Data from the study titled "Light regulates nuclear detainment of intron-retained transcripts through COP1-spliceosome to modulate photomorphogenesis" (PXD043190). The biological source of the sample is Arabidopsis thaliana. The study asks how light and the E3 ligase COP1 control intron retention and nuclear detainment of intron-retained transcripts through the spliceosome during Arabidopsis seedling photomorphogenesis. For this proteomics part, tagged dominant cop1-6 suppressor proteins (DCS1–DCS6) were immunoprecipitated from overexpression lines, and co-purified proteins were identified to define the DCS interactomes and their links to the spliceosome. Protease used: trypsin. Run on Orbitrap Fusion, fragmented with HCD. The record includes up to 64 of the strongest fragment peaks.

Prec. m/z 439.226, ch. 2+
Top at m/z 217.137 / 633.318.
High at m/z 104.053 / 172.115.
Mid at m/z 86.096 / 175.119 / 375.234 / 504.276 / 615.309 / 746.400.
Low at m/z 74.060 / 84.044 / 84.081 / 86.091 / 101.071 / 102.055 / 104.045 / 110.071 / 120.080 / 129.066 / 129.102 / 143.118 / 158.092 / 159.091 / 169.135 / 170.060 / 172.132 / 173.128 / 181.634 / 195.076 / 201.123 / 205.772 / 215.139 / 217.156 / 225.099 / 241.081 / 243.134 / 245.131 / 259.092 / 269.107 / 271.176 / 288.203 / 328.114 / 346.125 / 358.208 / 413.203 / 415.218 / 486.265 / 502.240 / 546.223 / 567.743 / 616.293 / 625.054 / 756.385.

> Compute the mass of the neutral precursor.
876.437 Da; that is (m/z − 1.00728) times 2.

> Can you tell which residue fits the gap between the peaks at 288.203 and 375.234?
gap=87.031; residue=serine (S); residue mass=87.032

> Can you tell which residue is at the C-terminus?
Arginine, symbol R.

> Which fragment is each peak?
y1 +R at 175.119, y2 +L at 288.203, y3 +S at 375.234, y4 +E at 504.276, y5 +E at 633.318, y6 +I at 746.400, b2 +MI at 245.131, y1-NH3 at 158.092, y2-NH3 at 271.176, y3-NH3 at 358.208, y4-H2O at 486.265, y5-H2O at 615.309, y5-NH3 at 616.293, a2 at 217.137, int(SL-CO) at 173.128, int(SL) at 201.123, int(IE-CO) at 215.139, int(EE-H2O) at 241.081, int(IE) at 243.134, int(EE) at 259.092, int(EES-H2O) at 328.114, int(EES) at 346.125, immonium E-H2O at 84.044, immonium L/I at 86.096, immonium E at 102.055, immonium M at 104.053

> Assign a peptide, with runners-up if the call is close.
- MIEESLR - almost certain

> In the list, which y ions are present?
y1, y2, y3, y4, y5 and y6.

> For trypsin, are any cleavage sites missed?
The peptide contains none.

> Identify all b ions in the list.
b2.